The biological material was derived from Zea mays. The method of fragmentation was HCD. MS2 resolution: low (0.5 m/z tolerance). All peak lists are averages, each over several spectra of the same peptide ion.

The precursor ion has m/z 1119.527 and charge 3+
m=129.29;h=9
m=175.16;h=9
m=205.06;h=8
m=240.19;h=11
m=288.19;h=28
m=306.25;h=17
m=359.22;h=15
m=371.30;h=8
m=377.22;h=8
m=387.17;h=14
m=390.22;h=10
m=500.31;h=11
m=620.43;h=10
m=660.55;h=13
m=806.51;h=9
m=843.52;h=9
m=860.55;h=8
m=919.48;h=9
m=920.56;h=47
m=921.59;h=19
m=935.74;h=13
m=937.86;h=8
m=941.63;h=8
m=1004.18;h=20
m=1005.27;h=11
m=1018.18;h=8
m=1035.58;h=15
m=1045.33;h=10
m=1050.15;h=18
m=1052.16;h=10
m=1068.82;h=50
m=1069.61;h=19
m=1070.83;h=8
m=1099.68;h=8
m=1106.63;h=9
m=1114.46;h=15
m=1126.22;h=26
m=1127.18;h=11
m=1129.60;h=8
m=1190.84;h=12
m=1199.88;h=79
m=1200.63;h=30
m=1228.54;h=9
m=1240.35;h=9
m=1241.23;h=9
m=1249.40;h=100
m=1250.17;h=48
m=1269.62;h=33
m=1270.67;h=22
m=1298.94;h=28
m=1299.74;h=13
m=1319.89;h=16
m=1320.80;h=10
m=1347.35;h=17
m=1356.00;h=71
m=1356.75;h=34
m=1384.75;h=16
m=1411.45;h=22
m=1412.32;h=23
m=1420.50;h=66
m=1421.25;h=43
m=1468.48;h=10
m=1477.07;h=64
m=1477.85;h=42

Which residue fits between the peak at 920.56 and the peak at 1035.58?
The match is aspartate (D): gap 115.02, residue mass 115.03.

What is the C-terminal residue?
The residue is arginine (R).

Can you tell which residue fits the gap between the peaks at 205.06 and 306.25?
Here the gap is 101.19, a match for threonine (T) with its residue mass of 101.05.

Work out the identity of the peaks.
175.16 (y1 +R), 390.22 (y3 +NT), 620.43 (y5 +TE), 806.51 (y7 +SV), 920.56 (y8 +N), 1035.58 (y9 +D), 1269.62 (y11 +YA), 1384.75 (y12 +D), 935.74 (y16++), 1004.18 (y17++ +H), 1068.82 (y18++ +E), 1199.88 (y20++ +FD), 1249.40 (y21++ +V), 1298.94 (y22++ +V), 1356.00 (y23++ +N), 1420.50 (y24++ +E), 1477.07 (y25++ +L), 1018.18 (y26+++ +V), 205.06 (b2 +FG), 306.25 (b3 +T), 860.55 (b8), 937.86 (b16++), 1319.89 (b23++), 1190.84 (y20-H2O++), 1240.35 (y21-H2O++), 288.19 (b3-H2O), 500.31 (b5-H2O), 843.52 (b8-NH3), 941.63 (b9-H2O), 377.22 (a4), 1106.63 (y10 or b10), 1126.22 (y19++ or b19++), 921.59 (y8 iso1), 1270.67 (y11 iso1)

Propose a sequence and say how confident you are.
FGTVLENVVFDEHTREVDYADNSVTENTR
Conf.: 0.99

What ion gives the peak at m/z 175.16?
The peak at m/z 175.16 is assigned to y1, which represents the last residue (R), charge 1+.